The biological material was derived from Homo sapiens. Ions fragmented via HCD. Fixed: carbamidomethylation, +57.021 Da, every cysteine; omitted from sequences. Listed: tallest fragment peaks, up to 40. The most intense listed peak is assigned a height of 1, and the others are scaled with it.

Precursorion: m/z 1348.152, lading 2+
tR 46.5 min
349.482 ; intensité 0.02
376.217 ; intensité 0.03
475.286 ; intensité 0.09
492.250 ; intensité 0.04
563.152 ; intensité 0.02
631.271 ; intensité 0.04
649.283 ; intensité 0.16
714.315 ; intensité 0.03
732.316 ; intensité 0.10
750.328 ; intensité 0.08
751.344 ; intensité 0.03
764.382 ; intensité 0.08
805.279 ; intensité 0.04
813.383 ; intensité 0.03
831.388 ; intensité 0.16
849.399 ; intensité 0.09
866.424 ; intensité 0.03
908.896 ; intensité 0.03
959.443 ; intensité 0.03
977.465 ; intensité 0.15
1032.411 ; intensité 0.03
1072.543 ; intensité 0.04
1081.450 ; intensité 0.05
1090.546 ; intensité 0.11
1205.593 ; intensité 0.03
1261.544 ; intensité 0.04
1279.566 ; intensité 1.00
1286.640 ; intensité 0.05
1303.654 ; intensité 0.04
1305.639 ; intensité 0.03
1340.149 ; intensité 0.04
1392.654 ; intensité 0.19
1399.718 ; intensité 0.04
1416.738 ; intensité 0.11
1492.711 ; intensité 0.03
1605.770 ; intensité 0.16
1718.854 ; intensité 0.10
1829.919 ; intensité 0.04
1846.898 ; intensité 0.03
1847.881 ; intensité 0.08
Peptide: PTSSFETVQINVIPTSDDSSDVQTK
Certainty: confident, 99%
Alternative assignments: none in contention
Chemical formula: C114H183N29O46
Calculated monoisotopic mass: 2694.2872 Da
Source protein: Cyclic AMP-dependent transcription factor ATF-6 beta (ATF6B, Q99941)
Organism: Homo sapiens
Assigned peaks:
1279.566  y12
1392.654  y13
831.388  b8-H2O
1605.770  y15
649.283  b6
977.465  b9
1416.738  b13
1090.546  b10
732.316  b7-H2O
1718.854  y16
849.399  b8
475.286  y4
750.328  b7
764.382  y7
1081.450  y10
1286.640  b12-NH3
1261.544  y12-H2O
1399.718  b13-NH3
631.271  b6-H2O
1303.654  b12
1072.543  b10-H2O
1205.593  y22++
959.443  b9-H2O
1846.898  y17
376.217  y3